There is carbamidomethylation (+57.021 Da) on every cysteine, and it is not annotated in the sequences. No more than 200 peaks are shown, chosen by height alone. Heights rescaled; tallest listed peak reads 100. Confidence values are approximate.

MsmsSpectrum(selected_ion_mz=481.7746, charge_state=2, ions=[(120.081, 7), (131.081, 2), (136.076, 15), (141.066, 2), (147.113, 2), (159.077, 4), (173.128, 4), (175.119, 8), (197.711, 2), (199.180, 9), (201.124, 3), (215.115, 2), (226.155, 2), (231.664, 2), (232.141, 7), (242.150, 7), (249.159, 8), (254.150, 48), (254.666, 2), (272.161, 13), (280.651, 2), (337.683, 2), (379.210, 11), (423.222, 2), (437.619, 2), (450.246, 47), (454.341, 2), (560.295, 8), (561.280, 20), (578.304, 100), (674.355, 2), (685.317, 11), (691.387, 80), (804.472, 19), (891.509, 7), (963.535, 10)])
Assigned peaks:
175.12  y1 +R
232.14  y2 +G
379.21  y3 +F
450.25  y4 +A
578.30  y5 +Q
691.39  y6 +L
804.47  y7 +L
891.51  y8 +S
159.08  b2 +AS
272.16  b3 +L
215.12  y2-NH3
561.28  y5-NH3
337.68  y6-NH3++
141.07  b2-H2O
254.15  b3-H2O
131.08  a2
173.13  int SL-CO
201.12  int SL
242.15  int LQ
120.08  F immonium
Hits: {"ASLLQAFGR": "99%"}
Calculated monoisotopic mass: 961.5345 Da
Error: +0.1 ppm
Share of listed intensity explained: 83%
Bonds covered: 8 of 8
Neutral mass: 961.535 Da

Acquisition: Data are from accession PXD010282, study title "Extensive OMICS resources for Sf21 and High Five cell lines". The study's record names Spodoptera frugiperda and Trichoplusia ni. The sample: strain: High Five; material: cells; extract: tryptic peptides, high pH reversed-phase prefractionated; method: MaxQuant Andromeda peak list, HCD FTMS. The protease used was trypsin. Note that fragments of known charge are reported as if singly charged.